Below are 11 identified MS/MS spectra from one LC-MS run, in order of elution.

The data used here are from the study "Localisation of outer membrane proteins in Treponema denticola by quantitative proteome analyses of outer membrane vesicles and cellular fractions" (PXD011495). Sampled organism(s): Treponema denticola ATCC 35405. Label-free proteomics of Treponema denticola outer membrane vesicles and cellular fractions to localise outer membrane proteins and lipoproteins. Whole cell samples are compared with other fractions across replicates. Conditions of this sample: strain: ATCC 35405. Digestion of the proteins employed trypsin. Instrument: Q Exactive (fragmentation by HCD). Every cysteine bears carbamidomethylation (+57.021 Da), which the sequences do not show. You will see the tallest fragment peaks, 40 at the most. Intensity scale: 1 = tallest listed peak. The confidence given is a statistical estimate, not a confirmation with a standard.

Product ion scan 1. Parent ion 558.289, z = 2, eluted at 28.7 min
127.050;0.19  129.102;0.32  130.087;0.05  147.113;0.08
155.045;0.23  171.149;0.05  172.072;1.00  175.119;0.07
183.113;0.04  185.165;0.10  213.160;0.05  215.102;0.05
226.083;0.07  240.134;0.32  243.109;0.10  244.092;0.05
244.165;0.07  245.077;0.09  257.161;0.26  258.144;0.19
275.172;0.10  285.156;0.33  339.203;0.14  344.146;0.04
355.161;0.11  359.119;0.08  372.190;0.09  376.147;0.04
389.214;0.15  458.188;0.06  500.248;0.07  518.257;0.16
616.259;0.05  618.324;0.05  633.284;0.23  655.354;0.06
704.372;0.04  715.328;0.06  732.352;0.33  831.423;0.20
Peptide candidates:
* GNIVVDENQK | 99%
Calculated mass: 1114.5619 Da
Backbone bonds with an ion: 8 of 9
Fragment annotation: b2 (172.072), y6 (732.352), b3 (285.156), y1-H2O (129.102), a3 (257.161), y5 (633.284), b2-NH3 (155.045), y7 (831.423), y2-NH3 (258.144), y4 (518.257), y3 (389.214), y2 (275.172), int IV-CO (185.165), int NQ (243.109), y3-NH3 (372.190), int DE (245.077), y1 (147.113), int DEN (359.119), y4-H2O (500.248), int EN-H2O (226.083), y6-NH3 (715.328), int VDEN (458.188), y1-NH3 (130.087), int VD (215.102), int IV (213.160), y5-NH3 (616.259), int EN (244.092), int VDE (344.146)

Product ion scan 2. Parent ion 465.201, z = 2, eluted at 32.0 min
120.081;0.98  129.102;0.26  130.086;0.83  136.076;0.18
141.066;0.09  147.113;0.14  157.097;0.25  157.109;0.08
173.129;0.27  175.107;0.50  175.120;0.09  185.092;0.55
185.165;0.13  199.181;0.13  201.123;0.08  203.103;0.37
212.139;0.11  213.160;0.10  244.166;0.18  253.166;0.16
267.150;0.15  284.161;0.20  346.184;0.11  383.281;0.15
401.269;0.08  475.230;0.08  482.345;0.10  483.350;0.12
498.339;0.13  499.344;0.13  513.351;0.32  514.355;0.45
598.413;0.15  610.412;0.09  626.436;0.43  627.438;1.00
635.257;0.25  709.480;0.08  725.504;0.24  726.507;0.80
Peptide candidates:
* FFCEGNR | 98%
Calculated mass: 928.3861 Da
Backbone bonds with an ion: 4 of 6
Fragment annotation: Imm-F (120.081), y5 (635.257), a2 (267.150), y3 (346.184), y1 (175.120), y1-H2O (157.109), y4 (475.230)

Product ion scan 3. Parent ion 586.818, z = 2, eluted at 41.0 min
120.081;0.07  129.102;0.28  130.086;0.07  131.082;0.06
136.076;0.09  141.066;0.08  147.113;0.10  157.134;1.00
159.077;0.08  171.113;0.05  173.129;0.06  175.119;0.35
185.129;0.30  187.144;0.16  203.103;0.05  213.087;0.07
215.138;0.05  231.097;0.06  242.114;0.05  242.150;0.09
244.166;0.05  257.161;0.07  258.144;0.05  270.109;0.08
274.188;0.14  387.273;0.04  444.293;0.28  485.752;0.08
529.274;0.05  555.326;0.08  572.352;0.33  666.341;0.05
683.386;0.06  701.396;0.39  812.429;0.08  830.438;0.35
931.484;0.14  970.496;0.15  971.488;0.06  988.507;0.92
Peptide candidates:
* ALGTEEQGIVR | 99%
Calculated mass: 1171.6197 Da
Backbone bonds with an ion: 9 of 10
Fragment annotation: a2 (157.134), y9 (988.507), y6 (701.396), y7 (830.438), y1 (175.119), y5 (572.352), b2 (185.129), y4 (444.293), y9-H2O (970.496), y2 (274.188), y8 (931.484), b3 (242.150), int GT-H2O (141.066), y9-H2O^2 (485.752), int GT (159.077), y5-NH3 (555.326), y7-H2O (812.429), y2-NH3 (257.161), int TE-H2O (213.087), int TE (231.097), y6-H2O (683.386), y9-NH3 (971.488), int GT-CO (131.082), int LG (171.113), int TE-CO (203.103), y3 (387.273)

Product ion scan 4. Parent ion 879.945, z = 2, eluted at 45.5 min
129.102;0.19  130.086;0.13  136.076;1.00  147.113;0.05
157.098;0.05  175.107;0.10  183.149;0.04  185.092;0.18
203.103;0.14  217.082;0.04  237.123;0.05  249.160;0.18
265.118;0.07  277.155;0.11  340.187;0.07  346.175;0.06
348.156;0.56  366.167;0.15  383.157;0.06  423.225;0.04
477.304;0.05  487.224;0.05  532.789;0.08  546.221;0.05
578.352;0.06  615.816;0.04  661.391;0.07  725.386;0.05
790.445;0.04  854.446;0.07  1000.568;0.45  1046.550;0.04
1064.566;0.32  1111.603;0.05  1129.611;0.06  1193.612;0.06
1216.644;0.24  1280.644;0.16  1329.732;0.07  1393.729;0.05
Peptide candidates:
* TTYLSEPLEM[Oxidation]TTTKK | 99%
Calculated mass: 1757.8757 Da
Backbone bonds with an ion: 9 of 14
Fragment annotation: Imm-Y (136.076), b3-H2O (348.156), y9-CH4SO (1000.568), y9 (1064.566), y11-CH4SO (1216.644), y1-H2O (129.102), int YL-CO (249.160), b2-H2O (185.092), y11 (1280.644), b3 (366.167), b2 (203.103), y1-NH3 (130.086), int YL (277.155), a2 (175.107), y9^2 (532.789), y12-CH4SO (1329.732), y6-CH4SO (661.391), int EPL (340.187), int TY (265.118), y10-CH4SO (1129.611), y5 (578.352), y10 (1193.612), y1 (147.113), y4 (477.304), int TY-CO (237.123), y12 (1393.729), y6 (725.386), int PLEM[Oxidation] (487.224), y9-H2O (1046.550), int SE (217.082)

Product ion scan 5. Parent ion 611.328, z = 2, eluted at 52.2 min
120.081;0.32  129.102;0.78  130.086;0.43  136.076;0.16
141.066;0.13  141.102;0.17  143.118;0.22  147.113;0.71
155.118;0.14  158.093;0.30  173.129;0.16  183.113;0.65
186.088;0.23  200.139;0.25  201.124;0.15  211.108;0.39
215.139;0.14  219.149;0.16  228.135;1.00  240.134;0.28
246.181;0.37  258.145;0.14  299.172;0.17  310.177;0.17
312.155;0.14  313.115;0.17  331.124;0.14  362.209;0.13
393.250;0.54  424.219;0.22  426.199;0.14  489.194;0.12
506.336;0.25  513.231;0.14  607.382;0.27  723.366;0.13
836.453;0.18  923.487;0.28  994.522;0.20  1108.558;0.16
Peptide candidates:
* INASNDTLFVK | 99%
Calculated mass: 1220.6401 Da
Backbone bonds with an ion: 9 of 10
Fragment annotation: b2 (228.135), y1-H2O (129.102), y1 (147.113), y3 (393.250), y1-NH3 (130.086), b2-NH3 (211.108), y2 (246.181), Imm-F (120.081), int NA-CO (158.093), y8 (923.487), y5 (607.382), a2 (200.139), y4 (506.336), int NA (186.088), y9 (994.522), y7 (836.453), int NDT-H2O (313.115), b3 (299.172), y10 (1108.558), int TL (215.139), int NDT (331.124), int TLF (362.209)

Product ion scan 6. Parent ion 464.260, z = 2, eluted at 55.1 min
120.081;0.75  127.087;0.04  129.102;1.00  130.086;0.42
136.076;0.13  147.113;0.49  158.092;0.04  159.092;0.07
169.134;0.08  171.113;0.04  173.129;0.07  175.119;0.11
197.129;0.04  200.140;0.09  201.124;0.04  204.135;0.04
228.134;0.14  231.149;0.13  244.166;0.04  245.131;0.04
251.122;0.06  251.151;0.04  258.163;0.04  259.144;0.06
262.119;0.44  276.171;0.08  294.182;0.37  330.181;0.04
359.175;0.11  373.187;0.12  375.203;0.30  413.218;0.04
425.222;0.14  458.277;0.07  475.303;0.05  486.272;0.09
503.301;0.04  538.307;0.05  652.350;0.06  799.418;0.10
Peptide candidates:
* KFNLMFK | 99%
Calculated mass: 926.5048 Da
Backbone bonds with an ion: 6 of 6
Fragment annotation: y1-H2O (129.102), Imm-F (120.081), y1 (147.113), int FN (262.119), y1-NH3 (130.086), y2 (294.182), int FNL (375.203), int NL (228.134), y3 (425.222), b3-NH3 (373.187), int NLM (359.175), y6 (799.418), int NL-CO (200.140), b4-NH3 (486.272), b2 (276.171), b2-NH3 (259.144), y5 (652.350), y4 (538.307), a4 (475.303), b4 (503.301), b2-H2O (258.163), int LM (245.131)

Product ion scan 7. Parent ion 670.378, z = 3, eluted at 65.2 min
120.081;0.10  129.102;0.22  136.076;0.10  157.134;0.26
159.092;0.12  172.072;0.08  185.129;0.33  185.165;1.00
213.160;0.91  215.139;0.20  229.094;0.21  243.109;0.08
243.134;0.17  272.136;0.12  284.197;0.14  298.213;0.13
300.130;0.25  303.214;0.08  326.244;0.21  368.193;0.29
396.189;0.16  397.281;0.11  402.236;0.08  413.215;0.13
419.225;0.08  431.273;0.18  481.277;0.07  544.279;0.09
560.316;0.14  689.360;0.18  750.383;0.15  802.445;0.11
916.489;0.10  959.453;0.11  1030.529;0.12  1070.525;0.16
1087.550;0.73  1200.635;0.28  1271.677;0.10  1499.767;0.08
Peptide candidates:
* IVIALGGNALGNNLEEQRK | 99%
Calculated mass: 2008.1065 Da
Backbone bonds with an ion: 14 of 18
Fragment annotation: a2 (185.165), b2 (213.160), y9 (1087.550), int IA (185.129), y10 (1200.635), int IA-CO (157.134), int GGNA (300.130), y1-H2O (129.102), int NN (229.094), b3 (326.244), int LE-CO (215.139), y3 (431.273), y5 (689.360), int LE (243.134), y9-NH3 (1070.525), y14^2 (750.383), y4 (560.316), int VIA (284.197), int IAL (298.213), y8 (1030.529), y6 (802.445), b4 (397.281), y11 (1271.677), y7 (916.489), y9^2 (544.279), y14 (1499.767), int GN (172.072), y2 (303.214), int GNA (243.109)

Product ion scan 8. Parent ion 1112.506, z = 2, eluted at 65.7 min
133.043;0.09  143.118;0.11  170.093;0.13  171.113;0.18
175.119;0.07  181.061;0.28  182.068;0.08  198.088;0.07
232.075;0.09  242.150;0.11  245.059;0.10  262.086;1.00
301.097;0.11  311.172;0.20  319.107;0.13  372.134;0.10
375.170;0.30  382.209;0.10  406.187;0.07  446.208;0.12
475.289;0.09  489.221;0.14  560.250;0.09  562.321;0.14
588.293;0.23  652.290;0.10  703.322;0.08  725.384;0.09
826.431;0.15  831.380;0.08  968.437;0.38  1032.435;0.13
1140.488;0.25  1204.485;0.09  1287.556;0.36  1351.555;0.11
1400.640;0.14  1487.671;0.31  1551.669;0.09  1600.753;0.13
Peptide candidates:
* AVACSALSIFGDHQDVM[Oxidation]ACR | 99%
Calculated mass: 2222.9871 Da
Backbone bonds with an ion: 10 of 19
Fragment annotation: y8-CH4SO (968.437), y11-CH4SO (1287.556), y13-CH4SO (1487.671), y10-CH4SO (1140.488), y5-CH4SO (588.293), b2 (171.113), y4-CH4SO (489.221), y12-CH4SO (1400.640), y14-CH4SO (1600.753), y8 (1032.435), y11 (1351.555), a2 (143.118), b3 (242.150), y5 (652.290), y10 (1204.485), b6 (560.250), Imm-C(cam) (133.043), y13 (1551.669), y6-CH4SO (703.322), y7-CH4SO (831.380), y1 (175.119), y3 (406.187)
Likely also present: NM[Oxidation]IAATNDTSDFVTYSSQLK, charge 2, m/z 1111.52; its peaks: b2 (262.086), b3 (375.170), b4 (446.208), y4 (475.289), y5 (562.321), y6 (725.384), y7 (826.431)

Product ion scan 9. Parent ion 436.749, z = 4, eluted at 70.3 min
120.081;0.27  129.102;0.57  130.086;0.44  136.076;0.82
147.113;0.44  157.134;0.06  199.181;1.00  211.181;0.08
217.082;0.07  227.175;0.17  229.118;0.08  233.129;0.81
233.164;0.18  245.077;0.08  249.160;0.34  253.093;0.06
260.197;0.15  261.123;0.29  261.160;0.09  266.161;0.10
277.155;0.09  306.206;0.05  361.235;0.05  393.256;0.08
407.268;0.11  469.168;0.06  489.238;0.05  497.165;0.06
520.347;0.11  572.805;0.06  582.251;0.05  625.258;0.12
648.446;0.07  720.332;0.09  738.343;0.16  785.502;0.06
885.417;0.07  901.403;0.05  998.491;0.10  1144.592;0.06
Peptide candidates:
* LIPYLDEDHKIFLK | 99%
Calculated mass: 1742.9607 Da
Backbone bonds with an ion: 8 of 13
Fragment annotation: a2 (199.181), Imm-Y (136.076), int PY-CO (233.129), y1-H2O (129.102), y1-NH3 (130.086), y1 (147.113), int YL-CO (249.160), int PY (261.123), Imm-F (120.081), int IF-CO (233.164), b2 (227.175), y2 (260.197), y3 (407.268), y4 (520.347), int HK (266.161), int IF (261.160), int YL (277.155), int LD (229.118), int DE (245.077), y6^2 (393.256), y5 (648.446), int DE-CO (217.082), int DH (253.093), y9^2 (572.805), y6 (785.502), y9 (1144.592), int DEDH (497.165), int PYLD (489.238)

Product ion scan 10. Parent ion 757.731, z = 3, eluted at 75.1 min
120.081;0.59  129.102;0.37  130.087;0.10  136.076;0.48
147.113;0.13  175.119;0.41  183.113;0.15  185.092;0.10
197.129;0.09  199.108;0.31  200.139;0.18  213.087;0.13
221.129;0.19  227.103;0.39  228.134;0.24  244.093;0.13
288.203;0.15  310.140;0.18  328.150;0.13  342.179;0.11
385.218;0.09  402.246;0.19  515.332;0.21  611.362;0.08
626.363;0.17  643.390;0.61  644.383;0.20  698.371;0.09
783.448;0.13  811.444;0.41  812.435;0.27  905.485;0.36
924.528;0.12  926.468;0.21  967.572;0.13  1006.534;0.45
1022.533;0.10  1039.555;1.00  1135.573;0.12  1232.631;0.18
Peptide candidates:
* INNLRAEIDPETFDQLNIR | 99%
Calculated mass: 2270.1655 Da
Backbone bonds with an ion: 14 of 18
Fragment annotation: b9 (1039.555), y5 (643.390), Imm-F (120.081), y8 (1006.534), y1 (175.119), b7 (811.444), int PE (227.103), y7 (905.485), int PE-CO (199.108), b2 (228.134), y4 (515.332), b16-H2O^2 (926.468), y3 (402.246), a2 (200.139), y10 (1232.631), int PET-H2O (310.140), y5-NH3 (626.363), y2 (288.203), int DP (213.087), a7 (783.448), int DQ (244.093), int PET (328.150), y9 (1135.573), b8 (924.528), b3 (342.179), int DP-CO (185.092), y17^2 (1022.533), y3-NH3 (385.218), b5 (611.362)

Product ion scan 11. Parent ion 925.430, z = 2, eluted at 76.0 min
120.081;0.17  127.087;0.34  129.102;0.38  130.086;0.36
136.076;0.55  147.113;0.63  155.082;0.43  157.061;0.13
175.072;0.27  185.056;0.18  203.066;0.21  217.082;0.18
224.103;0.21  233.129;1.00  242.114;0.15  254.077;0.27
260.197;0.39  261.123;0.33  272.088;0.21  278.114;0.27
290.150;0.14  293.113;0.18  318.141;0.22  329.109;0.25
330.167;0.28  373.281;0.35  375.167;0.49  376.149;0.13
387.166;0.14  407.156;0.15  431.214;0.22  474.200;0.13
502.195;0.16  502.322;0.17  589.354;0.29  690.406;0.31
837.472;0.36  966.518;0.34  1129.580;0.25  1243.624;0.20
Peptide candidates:
* DSSGPYNYEFTSELIK | 99%
Calculated mass: 1848.8418 Da
Backbone bonds with an ion: 11 of 15
Fragment annotation: int PY-CO (233.129), y1 (147.113), Imm-Y (136.076), int PYN (375.167), int GP (155.082), y2 (260.197), y1-H2O (129.102), y7 (837.472), y1-NH3 (130.086), y3 (373.281), int GP-CO (127.087), y8 (966.518), int PY (261.123), y6 (690.406), y5 (589.354), int SEL (330.167), a2 (175.072), int YN (278.114), b4-H2O (329.109), y9 (1129.580), int TSEL (431.214), b3-H2O (272.088), b2 (203.066), int SGP-H2O (224.103), y10 (1243.624), b2-H2O (185.056), int SE (217.082), int YE (293.113), y4 (502.322), Imm-F (120.081), int SGP (242.114), int NYE (407.156)